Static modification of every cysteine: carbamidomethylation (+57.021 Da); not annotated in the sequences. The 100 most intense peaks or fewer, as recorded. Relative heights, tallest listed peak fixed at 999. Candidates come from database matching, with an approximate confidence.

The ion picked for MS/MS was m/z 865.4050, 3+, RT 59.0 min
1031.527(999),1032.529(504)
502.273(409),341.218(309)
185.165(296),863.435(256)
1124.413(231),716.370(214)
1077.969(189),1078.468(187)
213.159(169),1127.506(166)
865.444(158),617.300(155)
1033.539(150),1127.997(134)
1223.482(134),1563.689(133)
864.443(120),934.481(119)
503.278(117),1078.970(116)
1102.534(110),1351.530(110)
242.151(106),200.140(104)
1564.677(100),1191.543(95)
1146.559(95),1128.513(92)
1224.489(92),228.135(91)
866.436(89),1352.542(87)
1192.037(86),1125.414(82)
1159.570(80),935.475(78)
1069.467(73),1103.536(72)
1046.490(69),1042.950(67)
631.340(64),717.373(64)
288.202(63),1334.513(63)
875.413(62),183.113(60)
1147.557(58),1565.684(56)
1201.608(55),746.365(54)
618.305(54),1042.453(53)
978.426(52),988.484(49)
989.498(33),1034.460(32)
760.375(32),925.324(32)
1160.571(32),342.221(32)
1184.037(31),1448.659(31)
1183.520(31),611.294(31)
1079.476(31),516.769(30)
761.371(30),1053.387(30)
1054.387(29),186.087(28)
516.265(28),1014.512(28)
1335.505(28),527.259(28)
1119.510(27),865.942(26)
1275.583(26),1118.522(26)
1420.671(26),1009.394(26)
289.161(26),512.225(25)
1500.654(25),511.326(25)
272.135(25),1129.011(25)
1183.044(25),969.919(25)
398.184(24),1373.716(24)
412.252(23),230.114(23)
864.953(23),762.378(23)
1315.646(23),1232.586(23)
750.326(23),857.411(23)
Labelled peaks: 185.165 a2, 200.140 internal-QV-28, 213.159 b2, 228.135 internal-QV, 242.151 internal-LQ, 272.135 y2-17, 289.161 y2, 341.218 b3, 342.221 b3 isotope, 412.252 internal-LQVA, 502.273 y4, 503.278 y4 isotope, 511.326 b5, 516.265 y9(2+), 516.769 y9(2+) isotope, 617.300 y5, 618.305 y5 isotope, 716.370 y6, 717.373 y6 isotope, 863.435 y7, 864.443 y7 isotope, 934.481 y8, 969.919 y17-17(2+), 978.426 y17(2+), 1014.512 y9-17, 1031.527 y9, 1032.529 y9 isotope, 1033.539 y9 2nd isotope, 1042.453 y18(2+), 1042.950 y18(2+) isotope, 1069.467 y19-17(2+), 1077.969 y19(2+), 1078.468 y19(2+) isotope, 1078.970 y19(2+) 2nd isotope, 1079.476 y19(2+) 3rd isotope, 1127.506 y20(2+), 1146.559 y10, 1147.557 y10 isotope, 1191.543 y21(2+), 1192.037 y21(2+) isotope, 1232.586 b11, 1275.583 y11, 1420.671 a13, 1448.659 b13, 1563.689 b14
Rank 1: VLQVAQQEAENSEDPAFVDNVNR plus a sodium ion in place of a proton (+21.982 Da), site not determined
Confidence: fairly high, 90%
Protein match: Vinculin (DPMN_012852, A0A9D4N7T8)

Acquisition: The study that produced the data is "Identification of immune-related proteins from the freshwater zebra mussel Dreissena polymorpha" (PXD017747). Species of origin: Dreissena polymorpha. The peptides result from digestion with trypsin. The mass spectrometer was Q Exactive HF.